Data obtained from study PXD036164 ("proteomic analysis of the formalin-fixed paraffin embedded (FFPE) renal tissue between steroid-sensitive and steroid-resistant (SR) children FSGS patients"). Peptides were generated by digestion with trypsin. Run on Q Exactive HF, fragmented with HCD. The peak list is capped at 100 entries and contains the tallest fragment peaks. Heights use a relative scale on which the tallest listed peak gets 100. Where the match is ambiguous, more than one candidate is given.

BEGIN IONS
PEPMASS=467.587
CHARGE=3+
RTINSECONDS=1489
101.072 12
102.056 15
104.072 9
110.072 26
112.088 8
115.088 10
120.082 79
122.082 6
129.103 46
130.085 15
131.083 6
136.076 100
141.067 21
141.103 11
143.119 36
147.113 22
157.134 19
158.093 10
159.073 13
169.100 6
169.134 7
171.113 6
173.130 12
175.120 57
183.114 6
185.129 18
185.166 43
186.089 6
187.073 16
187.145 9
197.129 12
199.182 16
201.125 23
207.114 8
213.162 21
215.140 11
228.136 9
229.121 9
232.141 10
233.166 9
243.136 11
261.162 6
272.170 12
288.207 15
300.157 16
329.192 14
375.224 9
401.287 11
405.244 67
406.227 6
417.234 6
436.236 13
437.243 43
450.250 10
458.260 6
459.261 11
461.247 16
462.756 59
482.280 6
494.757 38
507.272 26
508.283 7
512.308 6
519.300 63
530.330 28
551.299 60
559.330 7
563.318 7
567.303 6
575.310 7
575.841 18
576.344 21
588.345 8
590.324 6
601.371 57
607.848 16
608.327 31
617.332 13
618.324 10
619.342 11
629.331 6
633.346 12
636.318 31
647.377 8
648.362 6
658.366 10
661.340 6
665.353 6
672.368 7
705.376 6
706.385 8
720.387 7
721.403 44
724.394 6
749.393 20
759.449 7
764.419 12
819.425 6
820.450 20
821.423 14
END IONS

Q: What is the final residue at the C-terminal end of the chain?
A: Arginine, written R.

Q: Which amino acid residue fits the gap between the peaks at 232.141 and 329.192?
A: Spacing 97.051 -> proline (P), residue mass 97.053.

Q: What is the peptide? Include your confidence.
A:
1) ADILDGALM(ox)RPGR (very high)

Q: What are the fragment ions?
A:
405.244	y8-CH4SO++
519.300	y10-CH4SO++
551.299	y10++
462.756	y9-CH4SO++
175.120	y1
437.243	y8++
494.757	y9++
576.344	y11-CH4SO++ isotope
575.841	y11-CH4SO++
607.848	y11++
187.073	b2
300.157	b3
329.192	y3
232.141	y2
158.093	y1-NH3
112.088	immonium R-NH3
665.353	y12++

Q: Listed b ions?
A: b2 and b3.